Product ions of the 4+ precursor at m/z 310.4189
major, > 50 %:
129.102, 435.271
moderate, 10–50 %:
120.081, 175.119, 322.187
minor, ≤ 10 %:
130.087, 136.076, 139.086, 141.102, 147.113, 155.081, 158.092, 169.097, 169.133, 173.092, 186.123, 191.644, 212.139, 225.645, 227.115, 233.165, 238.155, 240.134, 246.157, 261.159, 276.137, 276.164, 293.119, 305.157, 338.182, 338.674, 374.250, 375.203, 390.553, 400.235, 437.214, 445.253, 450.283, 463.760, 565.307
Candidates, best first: {"M(ox)KVVAEDFRK": 0.98}
PTMs: oxidation on M1
Intensity explained: 42%
Bond coverage: 5 of 9
Neutral mass: 1237.646 Da
Residues the ladder does not order: M1-K2, V4-E6, F8-R9
Fragment assignments: 120.081 = imm(F); 129.102 = y1-H2O; 130.087 = y1-NH3; 147.113 = y1; 212.139 = b2-CH4SO; 225.645 = y3^2+; 276.137 = b2; 338.674 = y5-H2O^2+; 375.203 = b3; 450.283 = y3; 565.307 = y4

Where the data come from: Cleaved with trypsin. MS/MS on Q Exactive, fragmentation by HCD.